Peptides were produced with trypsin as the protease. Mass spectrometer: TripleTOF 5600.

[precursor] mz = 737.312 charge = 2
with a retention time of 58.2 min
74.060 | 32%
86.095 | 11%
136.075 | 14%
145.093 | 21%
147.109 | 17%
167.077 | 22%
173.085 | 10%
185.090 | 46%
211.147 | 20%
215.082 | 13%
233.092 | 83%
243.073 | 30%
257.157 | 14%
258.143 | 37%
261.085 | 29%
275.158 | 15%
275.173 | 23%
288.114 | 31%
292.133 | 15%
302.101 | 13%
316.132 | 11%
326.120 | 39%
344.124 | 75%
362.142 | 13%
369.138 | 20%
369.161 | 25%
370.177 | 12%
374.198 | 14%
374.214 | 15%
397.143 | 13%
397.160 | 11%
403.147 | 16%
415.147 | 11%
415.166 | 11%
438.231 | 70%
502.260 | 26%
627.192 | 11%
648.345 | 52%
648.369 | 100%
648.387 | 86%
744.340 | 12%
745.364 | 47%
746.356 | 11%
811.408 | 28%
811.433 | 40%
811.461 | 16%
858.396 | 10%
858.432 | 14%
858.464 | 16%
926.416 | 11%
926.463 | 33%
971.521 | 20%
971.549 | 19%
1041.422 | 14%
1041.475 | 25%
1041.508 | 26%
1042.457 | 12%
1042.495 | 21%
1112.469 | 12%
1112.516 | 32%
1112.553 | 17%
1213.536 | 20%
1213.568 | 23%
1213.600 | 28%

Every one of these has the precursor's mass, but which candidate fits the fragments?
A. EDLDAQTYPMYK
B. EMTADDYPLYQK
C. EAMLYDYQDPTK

B - EMTADDYPLYQK. b and y ions with a match: 1 for A, 11 for B and 1 for C.

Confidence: almost certain, 99%
Interpreted peaks:
74.060: Imm-T
86.095: Imm-L/I
136.075: Imm-Y
147.109: y1
211.147: int(PL)
233.092: a2
243.073: b2-H2O
257.157: y2-H2O
258.143: y2-NH3
261.085: b2
275.173: y2
288.114: int(TAD)
292.133: int(YQ)
302.101: int(ADD)
344.124: b3-H2O
362.142: b3
403.147: int(TADD)
415.166: b4-H2O
438.231: y3
502.260: int(PLYQ)
648.369: y5
811.433: y6
926.463: y7
1041.475: y8
1042.495: y8 13C
1112.516: y9
1213.568: y10